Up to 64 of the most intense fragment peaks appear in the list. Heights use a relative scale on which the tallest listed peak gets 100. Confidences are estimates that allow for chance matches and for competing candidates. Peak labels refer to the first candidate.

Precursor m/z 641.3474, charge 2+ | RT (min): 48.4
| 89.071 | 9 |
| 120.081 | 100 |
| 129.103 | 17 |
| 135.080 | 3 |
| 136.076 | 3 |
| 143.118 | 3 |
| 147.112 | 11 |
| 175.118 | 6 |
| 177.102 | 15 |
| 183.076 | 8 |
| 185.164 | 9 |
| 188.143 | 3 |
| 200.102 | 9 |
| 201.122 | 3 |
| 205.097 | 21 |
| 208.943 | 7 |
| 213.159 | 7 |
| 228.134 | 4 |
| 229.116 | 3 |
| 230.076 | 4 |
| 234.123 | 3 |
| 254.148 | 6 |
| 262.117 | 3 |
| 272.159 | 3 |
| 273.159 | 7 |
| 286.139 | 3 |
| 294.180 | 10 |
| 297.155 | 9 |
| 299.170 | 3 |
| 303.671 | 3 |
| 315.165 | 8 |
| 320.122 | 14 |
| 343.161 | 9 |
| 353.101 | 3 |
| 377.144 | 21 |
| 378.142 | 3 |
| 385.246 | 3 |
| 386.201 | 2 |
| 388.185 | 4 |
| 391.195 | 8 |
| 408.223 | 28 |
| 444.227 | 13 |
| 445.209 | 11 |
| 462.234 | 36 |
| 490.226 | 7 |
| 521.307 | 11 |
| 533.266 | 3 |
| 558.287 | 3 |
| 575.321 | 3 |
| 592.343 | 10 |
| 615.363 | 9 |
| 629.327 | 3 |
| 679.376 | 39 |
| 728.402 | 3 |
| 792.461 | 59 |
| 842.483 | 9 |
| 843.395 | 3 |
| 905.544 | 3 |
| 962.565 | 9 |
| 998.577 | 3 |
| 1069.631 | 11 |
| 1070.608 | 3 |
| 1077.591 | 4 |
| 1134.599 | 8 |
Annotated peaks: y1 = 147.112, y2 = 294.180, y3 = 408.223, y4 = 521.307, y5 = 592.343, y6 = 679.376, y7 = 792.461, y8 = 905.544, y9 = 962.565, y10 = 1077.591, b2 = 205.097, b3 = 320.122, b4 = 377.144, b5 = 490.226, y1-H2O = 129.103, y3-NH3 = 391.195, y5-NH3 = 575.321, a2 = 177.102, a5 = 462.234, int(IS) = 201.122, int(IN) = 228.134, int(GDG) = 230.076, int(NF-CO) = 234.123, int(ISA-H2O) = 254.148, int(NF) = 262.117, int(ISA) = 272.159, int(DGI) = 286.139, int(AIN) = 299.170, int(GDGI) = 343.161, int(IISA) = 385.246, int(SAIN) = 386.201, Imm-F = 120.081
Matches:
1) FGDGIISAINFK [0.99]
Mods: none
Formula: C60H92N14O17
Explained intensity: 72%
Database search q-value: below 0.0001
Stretches of unproven order: F1-G2

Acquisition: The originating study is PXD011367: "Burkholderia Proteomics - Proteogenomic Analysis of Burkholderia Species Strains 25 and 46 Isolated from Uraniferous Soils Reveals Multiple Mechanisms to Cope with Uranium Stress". Sample from Burkholderia sp. H5.7(2011). Conditions of this sample: strain: SRS-46; genome: SAMN08567954; material: cells; treatment: untreated (no uranium); dose: 0 µM uranium; time: 1 day; medium: 4 M medium with 0.04% yeast extract. Enzyme used for proteolysis: trypsin. Measurements were performed with Q Exactive as the instrument.